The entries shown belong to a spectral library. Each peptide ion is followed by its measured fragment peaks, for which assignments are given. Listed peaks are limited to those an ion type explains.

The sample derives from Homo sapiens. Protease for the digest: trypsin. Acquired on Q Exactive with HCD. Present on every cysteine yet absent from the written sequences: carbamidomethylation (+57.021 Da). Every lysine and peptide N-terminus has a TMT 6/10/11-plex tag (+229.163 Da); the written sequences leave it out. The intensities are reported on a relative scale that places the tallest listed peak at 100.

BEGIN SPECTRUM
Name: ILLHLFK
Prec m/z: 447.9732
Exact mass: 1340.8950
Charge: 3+
Peak m/z, rel_int, label
120.081, 7.2, immonium F
223.155, 5.9, int. LH-CO
230.170, 38.8, whole tag
251.150, 3.2, int. LH
315.259, 17.6, a1
343.254, 40.0, b1
353.744, 8.9, b4 2+
364.233, 1.5, int. LLH
376.275, 38.3, y1
428.343, 7.0, a2
456.338, 100.0, b2
523.344, 61.9, y2
541.428, 11.7, a3
569.422, 89.4, b3
636.427, 29.9, y3
678.484, 5.1, a4
706.481, 5.1, b4
END SPECTRUM
Conf.: high

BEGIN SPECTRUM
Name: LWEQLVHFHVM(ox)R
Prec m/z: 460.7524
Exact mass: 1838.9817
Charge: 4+
Peak m/z, rel_int, label
120.081, 9.9, immonium F
159.092, 50.6, immonium W
175.119, 18.4, y1
230.170, 83.2, whole tag
258.156, 15.1, y2-CH4SO
315.260, 44.6, a1
343.255, 100.0, b1
350.219, 9.2, int. LVH
357.225, 18.3, y3-CH4SO
384.203, 14.3, int. VHF
389.709, 39.1, y6-CH4SO 2+
421.223, 7.8, y3
421.708, 16.1, y6 2+
494.284, 62.7, y4-CH4SO
501.334, 10.3, a2
529.335, 45.5, b2
558.283, 18.0, y4
630.382, 11.6, a3
641.353, 86.8, y5-CH4SO
658.376, 28.8, b3
705.350, 16.5, y5
778.411, 32.7, y6-CH4SO
786.437, 14.3, b4
877.481, 7.6, y7-CH4SO
END SPECTRUM
Conf.: high

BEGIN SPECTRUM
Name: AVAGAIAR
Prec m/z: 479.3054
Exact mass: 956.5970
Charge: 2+
Peak m/z, rel_int, label
158.092, 16.4, y1-NH3
175.119, 78.3, y1
229.129, 18.4, y2-NH3
230.170, 61.2, whole tag
246.156, 5.0, y2
273.212, 10.8, a1
299.171, 3.7, int. VAGA
301.208, 26.3, b1
313.186, 4.3, int. AGAI
342.213, 5.0, y3-NH3
372.280, 10.7, a2
400.276, 22.5, b2
471.313, 13.5, b3
487.299, 8.5, y5
528.334, 52.5, b4
558.337, 12.2, y6
571.374, 18.2, a5
599.371, 100.0, b5
657.402, 19.3, y7
712.453, 28.6, b6
783.498, 3.2, b7
END SPECTRUM
Conf.: high

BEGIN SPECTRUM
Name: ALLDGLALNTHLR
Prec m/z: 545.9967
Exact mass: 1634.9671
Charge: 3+
Peak m/z, rel_int, label
175.119, 35.3, y1
230.170, 58.4, whole tag
288.203, 14.7, y2
301.207, 27.5, b1
414.291, 44.9, b2
526.310, 21.3, y4
527.375, 21.4, b3
623.327, 16.3, y5-NH3
640.352, 41.7, y5
642.402, 45.5, b4
699.424, 100.0, b5
753.437, 30.2, y6
784.513, 15.6, a6
812.508, 29.6, b6
824.474, 24.7, y7
883.547, 12.3, b7
END SPECTRUM
Conf.: high